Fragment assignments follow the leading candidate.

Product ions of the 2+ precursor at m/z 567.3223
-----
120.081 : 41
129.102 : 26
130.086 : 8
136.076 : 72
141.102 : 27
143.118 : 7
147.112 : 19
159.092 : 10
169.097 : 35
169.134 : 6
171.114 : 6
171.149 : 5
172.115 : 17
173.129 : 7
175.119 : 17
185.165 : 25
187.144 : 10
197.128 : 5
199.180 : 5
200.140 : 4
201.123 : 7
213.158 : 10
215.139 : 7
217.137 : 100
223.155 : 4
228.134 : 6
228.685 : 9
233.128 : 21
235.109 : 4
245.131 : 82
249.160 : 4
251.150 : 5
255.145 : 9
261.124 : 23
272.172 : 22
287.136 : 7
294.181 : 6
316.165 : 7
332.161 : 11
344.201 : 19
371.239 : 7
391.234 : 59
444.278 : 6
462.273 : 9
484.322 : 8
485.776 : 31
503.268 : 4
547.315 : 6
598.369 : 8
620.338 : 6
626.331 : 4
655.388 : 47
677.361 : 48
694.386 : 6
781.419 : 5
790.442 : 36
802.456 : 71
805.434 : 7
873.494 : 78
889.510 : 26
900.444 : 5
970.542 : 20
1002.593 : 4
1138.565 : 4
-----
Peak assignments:
immonium F	120.081
y1-H2O	129.102
y1-NH3	130.086
y1	147.112
a2	217.137
b2	245.131
internal-GSAA	287.136
y2	294.181
internal-APF	316.165
b3	344.201
y3	391.234
y4	462.273
y6	620.338
y7	677.361
y8	790.442
y9	889.510
y10	1002.593
Peptide call: MLVIGSAAPFK (firm)
Molecular formula: C53H88N12O13S; Precursor error: -1.2 ppm; Neutral mass: 1132.630 Da; Order taken from the database: S6-A7

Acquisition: Digestion was done with trypsin. The spectra come from Q Exactive HF, and fragmentation was by HCD.